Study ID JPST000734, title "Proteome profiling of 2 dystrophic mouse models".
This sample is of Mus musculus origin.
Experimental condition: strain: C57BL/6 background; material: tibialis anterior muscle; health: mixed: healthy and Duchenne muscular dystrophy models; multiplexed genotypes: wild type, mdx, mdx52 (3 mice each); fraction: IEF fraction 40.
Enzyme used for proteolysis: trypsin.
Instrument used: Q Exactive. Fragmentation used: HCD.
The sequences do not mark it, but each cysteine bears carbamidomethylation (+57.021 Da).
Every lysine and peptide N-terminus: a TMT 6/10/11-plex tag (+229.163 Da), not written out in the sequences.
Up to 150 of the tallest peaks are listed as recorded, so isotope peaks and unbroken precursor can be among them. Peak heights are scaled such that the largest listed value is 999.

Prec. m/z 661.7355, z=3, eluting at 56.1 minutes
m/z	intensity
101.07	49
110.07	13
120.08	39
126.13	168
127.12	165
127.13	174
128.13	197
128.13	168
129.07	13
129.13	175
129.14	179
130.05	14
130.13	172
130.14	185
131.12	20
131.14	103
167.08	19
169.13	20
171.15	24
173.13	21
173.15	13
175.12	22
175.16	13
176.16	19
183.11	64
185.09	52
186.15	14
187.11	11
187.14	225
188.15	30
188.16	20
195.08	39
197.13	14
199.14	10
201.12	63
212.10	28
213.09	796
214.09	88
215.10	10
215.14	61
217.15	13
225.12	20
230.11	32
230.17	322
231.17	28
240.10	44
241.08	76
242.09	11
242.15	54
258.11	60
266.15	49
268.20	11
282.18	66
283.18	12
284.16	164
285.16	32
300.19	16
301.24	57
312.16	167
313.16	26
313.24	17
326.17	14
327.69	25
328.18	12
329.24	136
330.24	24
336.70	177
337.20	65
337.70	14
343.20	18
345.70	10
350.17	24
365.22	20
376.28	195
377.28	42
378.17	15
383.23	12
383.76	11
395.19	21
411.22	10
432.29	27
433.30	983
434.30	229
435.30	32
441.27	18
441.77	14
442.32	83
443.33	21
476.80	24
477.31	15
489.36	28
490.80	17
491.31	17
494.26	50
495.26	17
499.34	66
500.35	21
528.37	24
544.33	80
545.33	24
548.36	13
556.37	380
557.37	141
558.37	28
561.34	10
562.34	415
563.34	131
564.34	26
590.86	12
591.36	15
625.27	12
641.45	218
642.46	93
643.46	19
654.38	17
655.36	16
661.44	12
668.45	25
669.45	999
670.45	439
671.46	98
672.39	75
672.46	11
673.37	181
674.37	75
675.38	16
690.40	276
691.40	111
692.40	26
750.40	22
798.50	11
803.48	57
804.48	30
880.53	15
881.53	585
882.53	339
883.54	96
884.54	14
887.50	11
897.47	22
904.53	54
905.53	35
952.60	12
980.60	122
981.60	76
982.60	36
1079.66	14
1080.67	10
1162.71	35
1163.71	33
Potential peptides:
- VLGGLPDVVTIQEGK, probability 0.99
Calculated mass: 1982.1818 Da
Error: +1.5 ppm
Bond coverage: 13 of 14
Source protein: Myomesin-1 (Myom1, Q62234)
Observed mass: 1982.185 Da
Residues the ladder does not order: P6-D7
Assignments: b5 669.45, y2 433.30, internal PD 213.09, b7 881.53, b5 iso1 670.45, y3 562.34, b4 556.37, b7 iso1 882.53, intact tag 230.17, y4 690.40, y2 iso1 434.30, internal TI-28 187.14, a5 641.45, tag reporter 128.13, y1 376.28, tag reporter 130.14, y4-17 673.37, tag reporter 129.14, y4-18^2+ 336.70, tag reporter 129.13, tag reporter 127.13, tag reporter 130.13, tag reporter 128.13, tag reporter 126.13, internal PDV 312.16, tag reporter 127.12, b4 iso1 557.37, b1 329.24, y3 iso1 563.34, b8 980.60, y4 iso1 691.40, tag reporter 131.14, b5 iso2 671.46, b7 iso2 883.54, a5 iso1 642.46, internal PD iso1 214.09, b2 442.32, y3-18 544.33, b8 iso1 981.60, y4-17 iso1 674.37, y4-18 672.39, b3 499.34, internal VVT-18 282.18, y4-18^2+ iso1 337.20, internal VT-18 183.11, internal VT 201.12, internal TI 215.14, internal QE 258.11, a1 301.24, y5 803.48, y6 904.53, internal IQ 242.15, internal PD-28 185.09, Imm-Q 101.07, internal QE-18 240.10, y1 iso1 377.28, b8 iso2 982.60, b10-18 1162.71, y6 iso1 905.53, b10-18 iso1 1163.71, y2 iso2 435.30, internal QE-28 230.11, y5 iso1 804.48, internal TI-28 iso1 188.15, b4 iso2 558.37, intact tag iso1 231.17, internal PDV iso1 313.16, y4 iso2 692.40, y3 iso2 564.34, internal VV-28 171.15, b1 iso1 330.24, y3-18 iso1 545.33, a4 528.37, b3 iso1 500.35, internal VT-28 173.13, b2 iso1 443.33, a5 iso2 643.46, internal TIQ 343.20, y4-17 iso2 675.38, internal VVT 300.19, internal TI-18 197.13, internal LPD 326.17, b7 iso3 884.54, b9 1079.66, y4-18^2+ iso2 337.70, y2^2+ 217.15, a8 952.60, internal VVT-18 iso1 283.18, b5 iso3 672.46, internal DV-28 187.11, y6-17 887.50, internal PDVV 411.22, internal VV 199.14, b9 iso1 1080.67, internal DV 215.10, y4^2+ 345.70